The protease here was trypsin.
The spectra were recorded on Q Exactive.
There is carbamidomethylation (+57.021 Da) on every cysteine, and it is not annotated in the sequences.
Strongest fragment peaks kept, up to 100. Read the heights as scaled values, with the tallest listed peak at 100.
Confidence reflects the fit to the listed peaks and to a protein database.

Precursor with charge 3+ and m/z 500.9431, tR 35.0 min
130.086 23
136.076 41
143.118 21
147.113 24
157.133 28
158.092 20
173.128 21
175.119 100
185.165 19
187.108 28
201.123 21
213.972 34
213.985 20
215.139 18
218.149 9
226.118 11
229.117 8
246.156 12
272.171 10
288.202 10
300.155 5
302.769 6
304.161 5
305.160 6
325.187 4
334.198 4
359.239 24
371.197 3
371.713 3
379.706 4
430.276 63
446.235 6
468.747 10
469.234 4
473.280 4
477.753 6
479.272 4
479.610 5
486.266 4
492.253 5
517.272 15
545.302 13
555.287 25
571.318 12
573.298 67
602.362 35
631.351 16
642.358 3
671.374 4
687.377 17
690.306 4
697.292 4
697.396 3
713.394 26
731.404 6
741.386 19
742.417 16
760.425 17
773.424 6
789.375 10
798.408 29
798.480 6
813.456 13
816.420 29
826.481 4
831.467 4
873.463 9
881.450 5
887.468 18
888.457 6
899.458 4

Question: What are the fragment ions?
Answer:
175.119 → y1
288.202 → y2
359.239 → y3
430.276 → y4
602.362 → y6
760.425 → y8
831.467 → y9
486.266 → b4
573.298 → b5
741.386 → b7
371.197 → b7^2
798.408 → b8
899.458 → b9
158.092 → y1-17
742.417 → y8-18
371.713 → y8-18^2
813.456 → y9-18
555.287 → b5-18
881.450 → b9-18
545.302 → a5
713.394 → a7
173.128 → int(VT-28)
201.123 → int(VT)
226.118 → int(PAG)

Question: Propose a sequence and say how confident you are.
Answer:
1. ERVTSPAGTTAAALR (98%)
Looks chimeric with: IAEGLAAAER, charge 2, m/z 500.77; its peaks: y2 304.161, y4 446.235, y5 517.272, y7 687.377, y8 816.420